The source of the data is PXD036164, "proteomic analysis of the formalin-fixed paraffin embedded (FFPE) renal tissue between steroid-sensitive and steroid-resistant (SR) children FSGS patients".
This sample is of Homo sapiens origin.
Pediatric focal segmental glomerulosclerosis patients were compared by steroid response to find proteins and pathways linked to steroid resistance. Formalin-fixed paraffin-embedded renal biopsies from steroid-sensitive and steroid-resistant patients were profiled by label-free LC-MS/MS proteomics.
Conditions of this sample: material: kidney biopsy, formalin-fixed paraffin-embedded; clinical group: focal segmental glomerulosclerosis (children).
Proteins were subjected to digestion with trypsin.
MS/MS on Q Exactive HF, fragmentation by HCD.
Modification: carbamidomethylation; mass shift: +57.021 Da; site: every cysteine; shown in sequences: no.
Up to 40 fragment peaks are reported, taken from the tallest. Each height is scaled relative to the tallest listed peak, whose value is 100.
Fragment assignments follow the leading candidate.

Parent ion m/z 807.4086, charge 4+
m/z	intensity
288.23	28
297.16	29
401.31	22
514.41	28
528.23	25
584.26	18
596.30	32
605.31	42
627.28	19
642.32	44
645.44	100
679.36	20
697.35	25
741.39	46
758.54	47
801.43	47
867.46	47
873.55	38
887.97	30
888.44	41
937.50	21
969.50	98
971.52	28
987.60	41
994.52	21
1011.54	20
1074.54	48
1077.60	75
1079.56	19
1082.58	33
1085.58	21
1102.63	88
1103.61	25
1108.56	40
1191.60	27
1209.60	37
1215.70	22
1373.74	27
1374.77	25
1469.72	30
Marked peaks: y9 1077.60; y7 867.46; y20 2+ 1108.56; y12 1373.74; b6 697.35; b5 584.26
Proposed peptide: IPEDEIWQSEPESVDVPAQPITTTFLER
Confidence in the match: 0.60
Also possible: anything else - 0.40
Neutral mass: 3225.605 Da
Probably co-isolated: RAEDGIVLDLPLYPAHPQDFHEVEDLIK [z=4] - b6 642.32; b7 741.39; b9 969.50; b10 1082.58